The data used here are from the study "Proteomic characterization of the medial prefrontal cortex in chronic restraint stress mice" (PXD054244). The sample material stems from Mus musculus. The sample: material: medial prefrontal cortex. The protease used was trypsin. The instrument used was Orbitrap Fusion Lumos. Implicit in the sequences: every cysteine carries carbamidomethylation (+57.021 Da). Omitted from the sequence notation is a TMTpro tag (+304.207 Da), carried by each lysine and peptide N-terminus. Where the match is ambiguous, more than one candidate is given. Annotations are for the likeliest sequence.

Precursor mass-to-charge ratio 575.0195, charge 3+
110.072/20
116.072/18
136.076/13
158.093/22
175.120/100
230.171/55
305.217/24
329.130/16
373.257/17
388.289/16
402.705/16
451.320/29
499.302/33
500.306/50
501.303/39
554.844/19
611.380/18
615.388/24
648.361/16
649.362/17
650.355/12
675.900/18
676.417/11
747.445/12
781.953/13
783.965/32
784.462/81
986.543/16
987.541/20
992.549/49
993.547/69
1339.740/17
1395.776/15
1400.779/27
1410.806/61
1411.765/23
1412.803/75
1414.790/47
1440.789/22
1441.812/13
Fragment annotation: 175.12 y1 | 615.39 y5 | 305.22 cleaved tag | 158.09 y1-NH3 | 554.84 b4(2+) | 611.38 b5(2+) | 675.90 b6(2+) | 373.26 y3 | 986.54 y8
Proposed peptide: KNQELEVVR
Confidence: 99%
Modifications: only the fixed ones
Error: +4.7 ppm
Explained intensity: 22%
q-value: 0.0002
Source protein: Dynactin subunit 1 (Dctn1, O08788)
Location: 398-406
Taxon: Mus musculus
Neutral mass: 1722.037 Da